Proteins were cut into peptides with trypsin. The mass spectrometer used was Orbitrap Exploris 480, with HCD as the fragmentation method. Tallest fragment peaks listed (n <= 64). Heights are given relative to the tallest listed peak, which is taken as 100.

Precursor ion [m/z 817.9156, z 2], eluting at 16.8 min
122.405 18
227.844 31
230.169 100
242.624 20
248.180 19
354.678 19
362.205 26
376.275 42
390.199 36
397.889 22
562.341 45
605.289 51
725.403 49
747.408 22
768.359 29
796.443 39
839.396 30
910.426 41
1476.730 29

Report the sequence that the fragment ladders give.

Precursor m/z = 817.9156, charge = 2+, neutral mass = 1633.817 Da.

We read the y series from the C-terminus, starting from water plus a proton (19.018):
y1 376.275: +357.257 = K(+229.16)
y? 562.341: +186.066 = perhaps W, or A + D, or E + G (order unknown)
y? 725.403: +163.062 = Y
y? 796.443: +71.040 = A
Remaining mass between the last y ion and MH+: 838.38 = an unread stretch

Stepping through the b ions from the N-terminus, beginning from a proton (1.007):
b1 390.199: +389.192 = C(+57.02) with the terminal +229.16
b3 605.289: +215.090 = perhaps N + T, or Q + S (order unknown)
b4 768.359: +163.070 = Y
b5 839.396: +71.037 = A
b6 910.426: +71.030 = A

These singly charged ions give only part of the sequence: (tmt)-C(cam)[gap 215.090]YAAY[gap 186.066]K(tmt).

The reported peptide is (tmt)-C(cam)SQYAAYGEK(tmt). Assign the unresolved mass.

SQ weighs 215.091, for the gap of 215.090.
GE weighs 186.064, for the gap of 186.066.
Its calculated mass is 1633.818 Da, and the precursor gives 1633.817.

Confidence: 0.99
Marked peaks: 230.169 is cleaved tag; 362.205 is a1; 376.275 is y1; 390.199 is b1; 562.341 is y3; 605.289 is b3; 725.403 is y4; 768.359 is b4; 796.443 is y5; 839.396 is b5; 910.426 is b6